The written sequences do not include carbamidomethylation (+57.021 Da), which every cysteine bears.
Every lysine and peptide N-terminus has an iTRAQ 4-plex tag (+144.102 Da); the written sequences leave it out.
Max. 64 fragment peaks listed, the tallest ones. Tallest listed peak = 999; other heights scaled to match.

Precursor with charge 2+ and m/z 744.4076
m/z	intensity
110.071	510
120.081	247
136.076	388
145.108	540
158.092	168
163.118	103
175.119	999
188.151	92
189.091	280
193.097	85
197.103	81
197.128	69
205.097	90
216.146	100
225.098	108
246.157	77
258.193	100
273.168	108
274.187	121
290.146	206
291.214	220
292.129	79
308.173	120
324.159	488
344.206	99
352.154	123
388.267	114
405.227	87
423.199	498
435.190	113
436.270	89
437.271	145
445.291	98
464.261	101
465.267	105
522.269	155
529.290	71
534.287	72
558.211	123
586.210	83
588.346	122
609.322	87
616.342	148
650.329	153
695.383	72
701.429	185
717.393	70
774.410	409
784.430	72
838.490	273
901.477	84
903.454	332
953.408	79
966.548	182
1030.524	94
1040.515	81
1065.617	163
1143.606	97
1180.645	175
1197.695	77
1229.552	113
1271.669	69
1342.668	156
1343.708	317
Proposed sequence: YDVQHLQTALR - high, 99%
PTMs: only the fixed ones | Molecular formula: C63[13C]3H106N19[15N]O19 | Theoretical neutral mass: 1486.8014 Da | Cleavages seen: 7 of 10 | Protein match: Golgi SNAP receptor complex member 2 (Gosr2, O35166) | Order not fixed by the main ion series: Q7-L10
Ion assignments:
175.119 → y1
588.346 → y5
701.429 → y6
838.490 → y7
966.548 → y8
1065.617 → y9
1180.645 → y10
308.173 → b1
423.199 → b2
522.269 → b3
650.329 → b4
158.092 → y1-NH3
110.071 → immonium H
136.076 → immonium Y
145.108 → intact tag

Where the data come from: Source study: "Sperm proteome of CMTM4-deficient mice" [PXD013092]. Taxon: Mus musculus. Conditions of this sample: material: sperm; itraq mix: Cmtm4 knockout and wild type. Peptides were generated by digestion with trypsin. MS instrument: Q Exactive.